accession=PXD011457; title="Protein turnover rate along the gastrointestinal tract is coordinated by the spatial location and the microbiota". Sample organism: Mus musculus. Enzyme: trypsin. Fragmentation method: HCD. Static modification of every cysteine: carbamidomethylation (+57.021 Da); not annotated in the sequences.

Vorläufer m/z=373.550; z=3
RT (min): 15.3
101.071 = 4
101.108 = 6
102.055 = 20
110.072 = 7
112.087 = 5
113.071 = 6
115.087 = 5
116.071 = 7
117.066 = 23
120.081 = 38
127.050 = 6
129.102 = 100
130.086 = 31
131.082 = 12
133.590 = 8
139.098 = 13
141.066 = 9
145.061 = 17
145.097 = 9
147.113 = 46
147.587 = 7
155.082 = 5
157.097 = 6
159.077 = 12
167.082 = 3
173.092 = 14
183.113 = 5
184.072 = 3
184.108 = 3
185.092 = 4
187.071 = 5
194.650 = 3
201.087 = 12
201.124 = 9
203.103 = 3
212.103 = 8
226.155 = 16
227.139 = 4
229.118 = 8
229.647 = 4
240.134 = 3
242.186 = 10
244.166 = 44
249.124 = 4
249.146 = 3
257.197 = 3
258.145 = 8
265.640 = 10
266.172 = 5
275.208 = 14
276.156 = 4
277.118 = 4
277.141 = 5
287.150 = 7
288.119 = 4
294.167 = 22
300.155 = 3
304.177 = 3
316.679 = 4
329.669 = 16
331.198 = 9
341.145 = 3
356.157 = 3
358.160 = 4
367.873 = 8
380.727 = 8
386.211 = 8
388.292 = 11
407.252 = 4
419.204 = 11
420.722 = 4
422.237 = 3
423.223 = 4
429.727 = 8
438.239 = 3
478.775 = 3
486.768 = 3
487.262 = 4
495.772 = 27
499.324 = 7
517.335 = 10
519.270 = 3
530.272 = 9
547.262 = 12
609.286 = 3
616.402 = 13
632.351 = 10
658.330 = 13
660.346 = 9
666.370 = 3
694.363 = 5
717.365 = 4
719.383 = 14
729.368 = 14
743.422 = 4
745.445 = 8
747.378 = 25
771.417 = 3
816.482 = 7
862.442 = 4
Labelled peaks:
147.113,y1 +K
244.166,y2 +P
331.198,y3 +S
422.237,y7++
495.772,y8++ +F
438.239,b7++
486.768,b8++ +P
129.102,y1-H2O
130.086,y1-NH3
226.155,y2-H2O
227.139,y2-NH3
157.097,y3-H2O++
487.262,y8-NH3++
530.272,b4-NH3
265.640,b4-NH3++
658.330,b5-NH3
329.669,b5-NH3++
771.417,b6-NH3
386.211,b6-NH3++
429.727,b7-NH3++
101.108,a1
367.873,parent-NH3+++
419.204,internal FRD
547.262,internal FRDQ
101.071,imm(Q)
112.087,imm(R-NH3)
120.081,imm(F)
Possible peptides:
- KFRDQLSPK (very high, 99%)
PTMs: none | Calculated mass: 1117.6244 Da | Bond coverage: 5 of 8 | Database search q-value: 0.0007 | Protein: Unconventional myosin-Ia (Myo1a, O88329) | Position in protein: 831-839 | Neutral mass: 1117.628 Da | Order taken from the database: R3-L6
Further peaks fit a co-eluting peptide: RHLTGEFEK (3+, m/z 372.86): y2 276.156, b2 294.167, b3 407.252, y3 423.223, y5 609.286, b6 694.363